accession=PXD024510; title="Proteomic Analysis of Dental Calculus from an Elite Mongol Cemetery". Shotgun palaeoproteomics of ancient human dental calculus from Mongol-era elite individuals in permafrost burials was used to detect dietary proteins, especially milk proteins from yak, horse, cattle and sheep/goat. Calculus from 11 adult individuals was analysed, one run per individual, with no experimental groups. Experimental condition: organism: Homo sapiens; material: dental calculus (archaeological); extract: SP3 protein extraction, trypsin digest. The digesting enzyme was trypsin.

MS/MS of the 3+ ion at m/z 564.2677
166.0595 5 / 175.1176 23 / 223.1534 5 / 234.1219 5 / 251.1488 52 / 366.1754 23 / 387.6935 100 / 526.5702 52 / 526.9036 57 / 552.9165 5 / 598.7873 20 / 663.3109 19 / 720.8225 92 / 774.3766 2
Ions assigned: 175.12 y1 | 774.38 y7 | 387.69 y7++ | 598.79 y11++ | 663.31 y12++ | 720.82 y13++ | 526.57 y14+++ | 251.15 b2 | 366.18 b3 | 223.15 a2 | 526.90 y14+++ M+1
Best candidate: LHDEHVAN[Deamidated]GRAEGER (confidence 90%)
Modified residues: deamidation on N8 | Chemical formula: C68H107N25O26 | Theoretical neutral mass: 1689.7819 Da | Error: -0.4 ppm | Intensity explained: 97% | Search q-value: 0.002 | Order taken from the database: H5-N8, G9-E14